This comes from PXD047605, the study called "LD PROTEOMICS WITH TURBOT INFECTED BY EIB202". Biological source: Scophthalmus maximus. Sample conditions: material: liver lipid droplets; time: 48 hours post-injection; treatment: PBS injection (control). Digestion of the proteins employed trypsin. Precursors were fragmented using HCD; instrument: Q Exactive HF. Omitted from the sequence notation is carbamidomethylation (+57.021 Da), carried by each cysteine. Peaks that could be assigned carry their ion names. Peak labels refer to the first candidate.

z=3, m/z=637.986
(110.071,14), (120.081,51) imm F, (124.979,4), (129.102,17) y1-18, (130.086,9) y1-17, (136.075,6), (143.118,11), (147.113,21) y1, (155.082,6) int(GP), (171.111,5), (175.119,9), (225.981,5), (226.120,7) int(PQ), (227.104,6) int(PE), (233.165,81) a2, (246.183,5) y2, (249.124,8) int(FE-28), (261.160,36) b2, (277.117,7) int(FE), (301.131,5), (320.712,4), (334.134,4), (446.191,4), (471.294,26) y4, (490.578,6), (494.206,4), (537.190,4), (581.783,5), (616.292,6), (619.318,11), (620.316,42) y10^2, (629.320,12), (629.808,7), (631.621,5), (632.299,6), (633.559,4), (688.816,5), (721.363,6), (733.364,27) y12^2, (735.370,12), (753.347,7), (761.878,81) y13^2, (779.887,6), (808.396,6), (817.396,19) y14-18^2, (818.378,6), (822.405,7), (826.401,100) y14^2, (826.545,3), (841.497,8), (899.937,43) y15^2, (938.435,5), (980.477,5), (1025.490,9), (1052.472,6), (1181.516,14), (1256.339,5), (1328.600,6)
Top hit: IFEGPEPQREEEPQVK, 0.99
Formula: C84H130N22O29; Calculated monoisotopic mass: 1910.9374 Da; Bonds covered: 8 of 15; Measured neutral mass: 1910.936 Da; Order taken from the database: P5-E6, P7-E12, P13-Q14